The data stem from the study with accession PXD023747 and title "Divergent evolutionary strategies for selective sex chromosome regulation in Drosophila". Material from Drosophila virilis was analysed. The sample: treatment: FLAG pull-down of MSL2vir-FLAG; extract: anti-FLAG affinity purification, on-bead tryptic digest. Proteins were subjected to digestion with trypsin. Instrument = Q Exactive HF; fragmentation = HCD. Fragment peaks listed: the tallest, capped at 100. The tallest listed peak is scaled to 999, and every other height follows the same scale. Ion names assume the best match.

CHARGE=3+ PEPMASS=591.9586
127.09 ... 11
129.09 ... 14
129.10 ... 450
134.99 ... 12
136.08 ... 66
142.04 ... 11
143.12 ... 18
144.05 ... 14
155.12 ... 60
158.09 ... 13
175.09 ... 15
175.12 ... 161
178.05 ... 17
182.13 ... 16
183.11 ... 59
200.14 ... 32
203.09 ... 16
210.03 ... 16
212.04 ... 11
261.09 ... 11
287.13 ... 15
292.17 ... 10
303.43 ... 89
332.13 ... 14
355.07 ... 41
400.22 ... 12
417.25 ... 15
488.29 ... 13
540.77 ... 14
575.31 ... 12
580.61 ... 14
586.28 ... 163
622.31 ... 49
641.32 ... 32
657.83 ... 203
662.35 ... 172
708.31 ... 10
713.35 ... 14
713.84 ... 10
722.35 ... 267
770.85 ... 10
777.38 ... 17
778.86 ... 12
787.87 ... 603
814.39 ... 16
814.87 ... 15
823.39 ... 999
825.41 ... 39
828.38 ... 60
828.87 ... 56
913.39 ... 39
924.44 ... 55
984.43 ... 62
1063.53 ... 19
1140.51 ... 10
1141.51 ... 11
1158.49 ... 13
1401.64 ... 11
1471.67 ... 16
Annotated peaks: 175.12 (y1 +R); 417.25 (y3 +LE); 488.29 (y4 +A); 575.31 (y5 +S); 662.35 (y6 +S); 777.38 (y7 +D); 924.44 (y8 +F); 540.77 (y9^2 +R); 622.31 (y10^2 +Y); 657.83 (y11^2 +A); 722.35 (y12^2 +E); 787.87 (y13^2 +M); 823.39 (y14^2 +A); 200.14 (b2 +KA); 158.09 (y1-17); 287.13 (y2-17); 400.22 (y3-17); 1063.53 (y9-17); 713.35 (y12-18^2); 713.84 (y12-17^2); 778.86 (y13-18^2); 814.87 (y14-17^2); 182.13 (b2-18); 183.11 (b2-17); 586.28 (precursor-17^3); 175.09 (int AM-28); 203.09 (int AM); 261.09 (int ME); 332.13 (int AME); 136.08 (Y immonium)
Putative peptide: KAMEAYRFDSSALER, 99%
Modified residues: none
Precursor mass error: +1.4 ppm
Cleavages seen: 13 of 14
Protein match: AAA+ ATPase domain-containing protein (Dvir\GJ23507, B4LWT4)
Protein's organism: Drosophila virilis
Residues the ladder does not order: L13-E14